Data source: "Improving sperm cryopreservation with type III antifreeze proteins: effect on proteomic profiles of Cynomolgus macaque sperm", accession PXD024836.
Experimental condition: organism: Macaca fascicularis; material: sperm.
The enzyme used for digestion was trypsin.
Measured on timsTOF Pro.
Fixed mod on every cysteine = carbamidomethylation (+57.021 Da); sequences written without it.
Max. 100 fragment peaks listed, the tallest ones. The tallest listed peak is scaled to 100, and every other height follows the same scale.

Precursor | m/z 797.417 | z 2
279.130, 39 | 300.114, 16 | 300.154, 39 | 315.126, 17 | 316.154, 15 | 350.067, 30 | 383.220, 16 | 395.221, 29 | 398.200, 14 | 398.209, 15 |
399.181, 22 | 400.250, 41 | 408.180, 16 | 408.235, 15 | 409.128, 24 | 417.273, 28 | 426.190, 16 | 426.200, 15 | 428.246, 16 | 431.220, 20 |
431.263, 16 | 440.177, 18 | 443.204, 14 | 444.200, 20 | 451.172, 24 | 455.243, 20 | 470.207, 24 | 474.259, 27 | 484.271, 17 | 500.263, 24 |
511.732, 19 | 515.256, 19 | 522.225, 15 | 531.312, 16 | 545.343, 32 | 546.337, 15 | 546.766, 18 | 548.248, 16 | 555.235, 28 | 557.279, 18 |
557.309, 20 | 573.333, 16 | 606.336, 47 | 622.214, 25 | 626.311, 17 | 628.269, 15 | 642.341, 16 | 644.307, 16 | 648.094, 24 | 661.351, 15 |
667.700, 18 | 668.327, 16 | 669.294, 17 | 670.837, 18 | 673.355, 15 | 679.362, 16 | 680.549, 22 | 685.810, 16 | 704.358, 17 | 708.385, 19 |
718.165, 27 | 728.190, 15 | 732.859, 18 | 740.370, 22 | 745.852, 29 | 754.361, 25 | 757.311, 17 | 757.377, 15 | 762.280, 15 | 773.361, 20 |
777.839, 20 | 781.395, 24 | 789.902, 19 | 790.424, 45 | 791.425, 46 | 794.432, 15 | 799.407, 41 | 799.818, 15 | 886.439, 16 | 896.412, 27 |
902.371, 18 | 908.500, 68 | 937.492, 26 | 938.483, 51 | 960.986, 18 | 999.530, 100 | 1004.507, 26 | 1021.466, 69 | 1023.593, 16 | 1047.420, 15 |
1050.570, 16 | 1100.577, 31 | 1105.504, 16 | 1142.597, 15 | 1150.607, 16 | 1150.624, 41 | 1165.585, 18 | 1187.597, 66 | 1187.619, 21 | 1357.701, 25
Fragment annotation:
  279.130 y2 +PY
  708.385 y6
  398.209 y7^2 +S
  908.500 y8 +L
  1150.624 y10 +EI
  444.200 b4
  799.407 b7 +EIL
  886.439 b8 +S
  1187.619 b11 +STI
  426.200 b4-H2O
  555.235 b5-H2O
  668.327 b6-H2O
  669.294 b6-NH3
  781.395 b7-H2O
Proposed peptides: {"ENSIEILSSTIKPY": "moderate, 70%"}
Precursor neutral mass: 1592.819 Da